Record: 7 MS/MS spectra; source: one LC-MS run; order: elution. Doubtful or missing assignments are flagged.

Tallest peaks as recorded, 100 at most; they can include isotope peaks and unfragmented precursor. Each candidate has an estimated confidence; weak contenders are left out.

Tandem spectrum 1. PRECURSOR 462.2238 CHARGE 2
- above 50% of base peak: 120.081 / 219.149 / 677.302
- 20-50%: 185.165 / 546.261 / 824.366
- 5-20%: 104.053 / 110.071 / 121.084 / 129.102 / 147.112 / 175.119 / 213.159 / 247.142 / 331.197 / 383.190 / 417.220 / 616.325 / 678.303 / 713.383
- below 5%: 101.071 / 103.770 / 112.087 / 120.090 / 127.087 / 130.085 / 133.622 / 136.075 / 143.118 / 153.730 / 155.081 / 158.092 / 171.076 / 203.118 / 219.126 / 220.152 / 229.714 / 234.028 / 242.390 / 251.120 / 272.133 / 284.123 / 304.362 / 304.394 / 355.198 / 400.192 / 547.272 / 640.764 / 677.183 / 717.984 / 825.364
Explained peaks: 101.071 (imm Q) | 104.053 (imm M) | 112.087 (imm R-NH3) | 120.081 (imm F) | 121.084 (imm F M+1) | 158.092 (y1-NH3) | 175.119 (y1) | 219.149 (a2) | 220.152 (a2 M+1) | 247.142 (b2) | 272.133 (y2-NH3) | 400.192 (y3-NH3) | 417.220 (y3) | 546.261 (y4) | 677.302 (y5) | 678.303 (y5 M+1) | 824.366 (y6) | 825.364 (y6 M+1)
Hits: {"VFMEQNR": 0.85, "other": 0.15}

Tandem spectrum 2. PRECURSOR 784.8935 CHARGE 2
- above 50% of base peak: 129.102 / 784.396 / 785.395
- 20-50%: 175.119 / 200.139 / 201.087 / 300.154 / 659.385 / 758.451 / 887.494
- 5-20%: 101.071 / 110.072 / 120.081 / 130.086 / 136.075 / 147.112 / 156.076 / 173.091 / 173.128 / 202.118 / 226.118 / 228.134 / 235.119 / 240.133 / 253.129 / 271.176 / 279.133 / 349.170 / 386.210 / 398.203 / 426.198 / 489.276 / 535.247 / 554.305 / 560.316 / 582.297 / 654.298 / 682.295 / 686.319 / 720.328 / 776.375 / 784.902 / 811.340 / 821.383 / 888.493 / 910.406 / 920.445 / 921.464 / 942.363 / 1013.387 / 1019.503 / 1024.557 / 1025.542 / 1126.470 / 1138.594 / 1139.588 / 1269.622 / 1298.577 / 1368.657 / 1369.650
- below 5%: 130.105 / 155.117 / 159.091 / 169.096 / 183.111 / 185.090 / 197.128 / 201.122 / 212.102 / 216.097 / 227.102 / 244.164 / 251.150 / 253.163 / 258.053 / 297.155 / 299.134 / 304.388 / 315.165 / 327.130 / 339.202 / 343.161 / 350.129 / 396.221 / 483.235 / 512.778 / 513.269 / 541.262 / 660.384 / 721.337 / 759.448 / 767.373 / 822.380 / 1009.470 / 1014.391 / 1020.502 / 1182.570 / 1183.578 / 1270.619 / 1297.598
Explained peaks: no assignments
Hits: not identified

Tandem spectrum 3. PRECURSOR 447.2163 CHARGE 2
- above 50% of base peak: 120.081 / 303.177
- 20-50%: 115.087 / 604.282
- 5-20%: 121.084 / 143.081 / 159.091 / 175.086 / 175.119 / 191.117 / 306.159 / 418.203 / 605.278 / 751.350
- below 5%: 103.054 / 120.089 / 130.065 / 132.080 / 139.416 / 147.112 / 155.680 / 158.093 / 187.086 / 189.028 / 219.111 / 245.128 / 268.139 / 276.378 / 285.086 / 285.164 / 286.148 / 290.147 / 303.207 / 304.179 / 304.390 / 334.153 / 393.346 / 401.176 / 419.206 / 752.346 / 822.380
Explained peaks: 115.087 (a2) | 120.081 (imm F) | 121.084 (imm F M+1) | 143.081 (b2) | 158.093 (y1-NH3) | 159.091 (imm W) | 175.119 (y1) | 191.117 (int(AF-CO)) | 219.111 (int(AF)) | 285.164 (y2-H2O) | 286.148 (y2-NH3) | 290.147 (b3) | 303.177 (y2) | 304.179 (y2 M+1) | 306.159 (int(FW-CO)) | 334.153 (int(FW)) | 401.176 (y3-NH3) | 418.203 (y3) | 419.206 (y3 M+1) | 604.282 (y4) | 751.350 (y5) | 822.380 (y6)
Hits: {"AAFWDQR": 0.95}

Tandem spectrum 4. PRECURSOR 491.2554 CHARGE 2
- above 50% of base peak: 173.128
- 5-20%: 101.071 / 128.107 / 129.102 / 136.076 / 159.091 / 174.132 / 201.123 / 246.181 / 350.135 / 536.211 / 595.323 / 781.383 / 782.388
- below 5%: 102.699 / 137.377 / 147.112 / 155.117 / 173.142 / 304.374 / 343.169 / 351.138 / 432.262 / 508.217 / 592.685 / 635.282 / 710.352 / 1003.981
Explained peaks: 129.102 (y1-H2O) | 136.076 (imm Y) | 147.112 (y1) | 159.091 (imm W) | 173.128 (a2) | 174.132 (a2 M+1) | 201.123 (b2) | 246.181 (y2) | 350.135 (int(ADY)) | 351.138 (int(ADY) M+1) | 432.262 (y3) | 536.211 (int(ADYW)) | 595.323 (y4) | 710.352 (y5) | 781.383 (y6) | 782.388 (y6 M+1)
Hits: {"TVADYWVK": 0.98}

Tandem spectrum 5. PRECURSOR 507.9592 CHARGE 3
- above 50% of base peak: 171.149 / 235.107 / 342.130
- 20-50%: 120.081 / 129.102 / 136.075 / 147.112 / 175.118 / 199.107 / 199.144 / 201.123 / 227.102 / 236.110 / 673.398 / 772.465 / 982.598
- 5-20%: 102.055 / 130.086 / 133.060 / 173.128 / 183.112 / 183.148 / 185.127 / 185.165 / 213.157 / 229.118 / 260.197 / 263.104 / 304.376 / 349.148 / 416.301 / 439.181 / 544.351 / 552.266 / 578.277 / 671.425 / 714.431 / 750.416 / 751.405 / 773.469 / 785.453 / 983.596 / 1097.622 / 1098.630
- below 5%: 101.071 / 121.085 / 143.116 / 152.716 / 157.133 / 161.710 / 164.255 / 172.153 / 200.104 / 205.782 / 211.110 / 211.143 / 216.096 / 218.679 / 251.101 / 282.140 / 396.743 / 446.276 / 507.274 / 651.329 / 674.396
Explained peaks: 101.071 (imm Q) | 102.055 (imm E) | 171.149 (a2) | 172.153 (a2 M+1) | 175.118 (y1) | 199.144 (b2) | 342.130 (int(PED)) | 416.301 (y3) | 439.181 (int(PEDP)) | 544.351 (y4) | 552.266 (int(PEDPI)) | 651.329 (int(PEDPIV)) | 673.398 (y5) | 674.396 (y5 M+1) | 750.416 (b7) | 772.465 (y6) | 773.469 (y6 M+1) | 982.598 (y8) | 983.596 (y8 M+1) | 1097.622 (y9) | 1098.630 (y9 M+1)
Hits: {"VVPEDPIVEQLKR": 0.98}

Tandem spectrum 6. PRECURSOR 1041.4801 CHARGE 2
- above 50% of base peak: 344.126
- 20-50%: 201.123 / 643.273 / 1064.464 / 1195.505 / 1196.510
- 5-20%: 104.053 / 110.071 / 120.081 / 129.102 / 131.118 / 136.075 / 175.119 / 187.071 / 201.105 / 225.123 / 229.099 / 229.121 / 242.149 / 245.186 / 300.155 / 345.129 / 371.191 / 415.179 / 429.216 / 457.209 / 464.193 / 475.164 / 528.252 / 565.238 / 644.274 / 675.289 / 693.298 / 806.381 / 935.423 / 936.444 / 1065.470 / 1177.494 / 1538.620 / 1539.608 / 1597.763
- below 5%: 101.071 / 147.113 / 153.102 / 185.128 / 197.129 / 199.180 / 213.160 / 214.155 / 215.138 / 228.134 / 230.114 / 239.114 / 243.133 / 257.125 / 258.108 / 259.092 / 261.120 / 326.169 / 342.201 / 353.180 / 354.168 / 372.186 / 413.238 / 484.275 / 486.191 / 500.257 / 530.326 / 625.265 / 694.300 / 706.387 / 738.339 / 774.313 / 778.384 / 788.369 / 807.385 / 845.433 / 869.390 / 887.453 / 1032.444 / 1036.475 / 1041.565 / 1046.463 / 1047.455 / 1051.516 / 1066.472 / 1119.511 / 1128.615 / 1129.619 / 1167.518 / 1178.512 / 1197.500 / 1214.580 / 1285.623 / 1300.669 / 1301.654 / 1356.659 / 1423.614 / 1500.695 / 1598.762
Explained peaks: 101.071 (imm Q) | 104.053 (imm M) | 110.071 (imm H) | 136.075 (imm Y) | 245.186 (y2) | 300.155 (int(DIA)) | 342.201 (y3-H2O) | 344.126 (int(PMD)) | 345.129 (int(PMD) M+1) | 353.180 (int(QIE-H2O)) | 371.191 (int(QIE)) | 413.238 (y4-H2O) | 415.179 (int(DIAD)) | 457.209 (int(PMDI)) | 464.193 (b3) | 475.164 (int(MPMD)) | 565.238 (b4) | 643.273 (int(PMDIAD)) | 644.274 (int(PMDIAD) M+1) | 675.289 (b5-H2O) | 693.298 (b5) | 694.300 (b5 M+1) | 778.384 (a6) | 788.369 (b6-H2O) | 806.381 (b6) | 807.385 (b6 M+1) | 887.453 (y8) | 935.423 (b7) | 1036.475 (a8) | 1046.463 (b8-H2O) | 1064.464 (b8) | 1065.470 (b8 M+1) | 1066.472 (b8 M+2) | 1167.518 (a9) | 1177.494 (b9-H2O) | 1195.505 (b9) | 1196.510 (b9 M+1) | 1500.695 (y13-NH3) | 1538.620 (b12)
Hits: {"YYHTQIEEMPMDIADLI": 0.99}

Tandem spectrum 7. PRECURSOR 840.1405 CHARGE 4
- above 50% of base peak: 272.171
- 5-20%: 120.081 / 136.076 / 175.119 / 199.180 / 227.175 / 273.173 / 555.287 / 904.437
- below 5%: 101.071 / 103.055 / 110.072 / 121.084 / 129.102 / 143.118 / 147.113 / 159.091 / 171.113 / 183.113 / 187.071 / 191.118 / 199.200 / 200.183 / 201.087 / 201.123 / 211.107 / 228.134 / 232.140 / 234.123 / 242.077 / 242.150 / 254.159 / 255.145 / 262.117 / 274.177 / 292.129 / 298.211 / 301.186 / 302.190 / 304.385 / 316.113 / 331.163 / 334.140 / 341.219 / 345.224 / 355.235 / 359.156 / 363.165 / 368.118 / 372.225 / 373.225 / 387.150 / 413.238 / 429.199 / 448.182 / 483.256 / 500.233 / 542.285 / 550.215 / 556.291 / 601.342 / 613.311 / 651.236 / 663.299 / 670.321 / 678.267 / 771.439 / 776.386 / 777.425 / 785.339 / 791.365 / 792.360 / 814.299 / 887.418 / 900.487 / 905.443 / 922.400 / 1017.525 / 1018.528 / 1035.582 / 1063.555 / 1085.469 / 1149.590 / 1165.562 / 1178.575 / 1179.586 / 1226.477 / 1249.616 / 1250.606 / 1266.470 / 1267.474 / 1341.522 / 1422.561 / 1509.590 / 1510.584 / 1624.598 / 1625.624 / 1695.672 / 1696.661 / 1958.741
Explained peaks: no assignments
Hits: no reliable match

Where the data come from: This one is from Prorocentrum donghaiense. Conditions of this sample: material: cells (field phytoplankton); setting: coastal sea, dinoflagellate bloom area; extract: tryptic peptides, high-pH reversed-phase fraction. The proteins had been digested by trypsin. Acquisition: HCD on Q Exactive HF.